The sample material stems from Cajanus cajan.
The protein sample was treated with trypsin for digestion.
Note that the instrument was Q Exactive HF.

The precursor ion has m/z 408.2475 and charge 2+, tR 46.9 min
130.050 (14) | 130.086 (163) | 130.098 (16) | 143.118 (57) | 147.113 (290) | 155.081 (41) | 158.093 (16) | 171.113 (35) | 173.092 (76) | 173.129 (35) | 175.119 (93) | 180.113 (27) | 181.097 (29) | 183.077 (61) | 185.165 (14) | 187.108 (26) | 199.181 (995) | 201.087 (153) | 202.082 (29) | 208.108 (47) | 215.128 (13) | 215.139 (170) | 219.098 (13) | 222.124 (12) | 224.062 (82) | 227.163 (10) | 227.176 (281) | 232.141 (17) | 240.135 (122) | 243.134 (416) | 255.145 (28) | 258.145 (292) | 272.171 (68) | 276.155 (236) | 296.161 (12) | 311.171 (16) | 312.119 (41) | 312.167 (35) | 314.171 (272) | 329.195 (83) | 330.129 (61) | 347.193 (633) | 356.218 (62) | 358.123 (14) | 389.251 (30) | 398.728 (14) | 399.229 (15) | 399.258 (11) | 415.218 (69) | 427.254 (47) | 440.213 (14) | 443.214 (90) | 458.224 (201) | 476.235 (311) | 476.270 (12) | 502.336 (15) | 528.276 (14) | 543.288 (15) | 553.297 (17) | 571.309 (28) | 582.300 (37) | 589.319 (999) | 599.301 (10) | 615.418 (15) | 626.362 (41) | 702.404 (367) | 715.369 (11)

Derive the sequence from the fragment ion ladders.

A neutral mass of 814.480 Da follows from the precursor at m/z 408.2475 with charge 2+.

y series (read from the C-terminus; start 19.018, water plus a proton):
y1 147.113: +128.095 = K
y2 276.155: +129.042 = E
y3 347.193: +71.038 = A
y4 476.235: +129.042 = E
y5 589.319: +113.084 = L/I
y6 702.404: +113.085 = L/I
From the last y ion to the intact peptide (MH+): 113.08 = L/I

The peptide in the match is LLLEAEK, at 814.480 Da by calculation. Caveat: nothing in these steps tells L from I.

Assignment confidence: 99%
Assignments:
y(5): 589.319
a(2): 199.181
y(3): 347.193
LE internal: 243.134
y(6): 702.404
y(4): 476.235
y(2)-H2O: 258.145
y(1): 147.113
b(2): 227.176
LEA internal: 314.171
y(2): 276.155
y(4)-H2O: 458.224
LE-CO internal: 215.139
y(1)-NH3: 130.086
EA internal: 201.087
LEAE internal: 443.214
EA-CO internal: 173.092
LLE internal: 356.218
EAE internal: 330.129
EA-H2O internal: 183.077
LLEA internal: 427.254
EAE-H2O internal: 312.119
y(5)-H2O: 571.309
LEA-H2O internal: 296.161